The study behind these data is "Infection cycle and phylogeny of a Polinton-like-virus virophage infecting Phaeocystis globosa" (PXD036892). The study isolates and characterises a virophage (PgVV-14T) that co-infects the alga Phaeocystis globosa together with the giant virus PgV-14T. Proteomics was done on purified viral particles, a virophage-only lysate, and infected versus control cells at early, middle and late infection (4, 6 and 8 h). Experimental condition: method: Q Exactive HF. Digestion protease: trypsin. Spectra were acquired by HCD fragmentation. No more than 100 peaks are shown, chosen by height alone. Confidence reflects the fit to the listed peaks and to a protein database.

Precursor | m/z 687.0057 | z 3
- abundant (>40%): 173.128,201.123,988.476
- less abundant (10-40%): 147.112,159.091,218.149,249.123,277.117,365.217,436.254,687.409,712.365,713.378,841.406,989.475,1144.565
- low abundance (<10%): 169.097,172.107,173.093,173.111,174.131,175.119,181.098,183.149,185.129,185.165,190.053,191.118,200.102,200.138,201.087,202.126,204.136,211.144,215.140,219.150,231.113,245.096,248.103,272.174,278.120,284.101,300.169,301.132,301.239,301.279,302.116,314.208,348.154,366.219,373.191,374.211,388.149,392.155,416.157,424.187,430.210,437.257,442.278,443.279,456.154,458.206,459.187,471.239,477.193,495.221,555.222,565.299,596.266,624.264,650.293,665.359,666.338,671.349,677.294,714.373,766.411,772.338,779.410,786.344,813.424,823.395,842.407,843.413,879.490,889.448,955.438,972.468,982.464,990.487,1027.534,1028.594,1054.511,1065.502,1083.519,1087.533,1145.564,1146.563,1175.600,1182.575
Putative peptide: TVIWNGPM[Oxidation]GVFEFEAFAK
Confidence: 0.99
Lower-ranked matches: none close
Modified residues: oxidation on M8; Chemical formula: C98H139N21O26S; Calculated monoisotopic mass: 2057.9921 Da; Mass error: +1.5 ppm; Intensity explained: 65%; Bond coverage: 12 of 17; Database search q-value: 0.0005
Annotation:
- 147.112: y1
- 218.149: y2
- 365.217: y3
- 436.254: y4
- 565.299: y5
- 712.365: y6
- 841.406: y7
- 988.476: y8
- 1144.565: y10
- 201.123: b2
- 314.208: b3
- 671.349: b6
- 200.138: y2-H2O
- 823.395: y7-H2O
- 955.438: b9-NH3
- 173.128: a2
- 173.093: internal EA-CO
- 201.087: internal EA
- 245.096: internal PM[Oxidation]
- 249.123: internal FE-CO
- 272.174: internal IW-CO
- 277.117: internal FE
- 300.169: internal IW
- 302.116: internal GPM[Oxidation]
- 348.154: internal FEA
- 416.157: internal NGPM[Oxidation]
- 424.187: internal FEF
- 495.221: internal FEAF
- 677.294: internal PM[Oxidation]GVFE
- 159.091: imm. W
- 174.131: a2 M+1
- 202.126: b2 M+1
- 278.120: internal FE M+1
- 366.219: y3 M+1
- 437.257: y4 M+1
- 842.407: y7 M+1
- 843.413: y7 M+2
- 989.475: y8 M+1
- 990.487: y8 M+2
- 1145.564: y10 M+1
- 1146.563: y10 M+2